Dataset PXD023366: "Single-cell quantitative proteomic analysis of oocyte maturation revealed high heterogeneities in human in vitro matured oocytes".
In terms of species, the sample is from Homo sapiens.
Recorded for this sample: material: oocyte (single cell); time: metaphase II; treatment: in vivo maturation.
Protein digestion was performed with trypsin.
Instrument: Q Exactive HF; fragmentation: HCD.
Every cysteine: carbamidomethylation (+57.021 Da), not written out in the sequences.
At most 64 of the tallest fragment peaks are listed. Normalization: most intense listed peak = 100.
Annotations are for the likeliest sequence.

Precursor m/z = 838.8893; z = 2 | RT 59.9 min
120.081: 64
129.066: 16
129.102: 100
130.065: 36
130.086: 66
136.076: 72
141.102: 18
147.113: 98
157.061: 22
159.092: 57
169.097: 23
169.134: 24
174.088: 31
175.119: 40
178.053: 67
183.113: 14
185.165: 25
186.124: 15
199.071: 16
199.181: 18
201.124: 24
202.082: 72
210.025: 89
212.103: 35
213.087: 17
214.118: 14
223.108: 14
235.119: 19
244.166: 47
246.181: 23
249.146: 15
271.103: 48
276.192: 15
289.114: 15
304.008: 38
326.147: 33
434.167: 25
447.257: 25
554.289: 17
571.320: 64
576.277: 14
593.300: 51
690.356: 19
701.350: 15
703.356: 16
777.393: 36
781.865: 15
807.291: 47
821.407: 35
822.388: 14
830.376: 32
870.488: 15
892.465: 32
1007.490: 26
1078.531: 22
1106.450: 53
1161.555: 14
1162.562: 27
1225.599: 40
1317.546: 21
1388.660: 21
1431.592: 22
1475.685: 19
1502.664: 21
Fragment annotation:
- 147.113: y1 +K
- 246.181: y2 +V
- 571.320: y5 +PNN
- 870.488: y7 +WL
- 1007.490: y8 +D[Cation:Na]
- 1078.531: y9 +A
- 1225.599: y10 +F
- 1388.660: y11 +Y
- 1475.685: y12 +S
- 781.865: y13(2+) +S
- 202.082: b2 +NS
- 289.114: b3 +S
- 807.291: b7
- 1106.450: b9 +WL
- 1317.546: b11 +PN
- 1431.592: b12 +N
- 129.102: y1-18
- 130.086: y1-17
- 554.289: y5-17
- 271.103: b3-18
- 434.167: b4-18
- 174.088: a2
- 830.376: prec-17(2+)
- 186.124: int(NV-28)
- 212.103: int(PN)
- 214.118: int(NV)
- 326.147: int(PNN)
- 120.081: F immonium
- 136.076: Y immonium
- 159.092: W immonium
Candidate: NSSYFADWLPNNVK + a sodium ion in place of a proton (+21.982 Da) (site open) - 90%
From protein: Tubulin beta-8 chain (TUBB8, Q3ZCM7); Taxon: Homo sapiens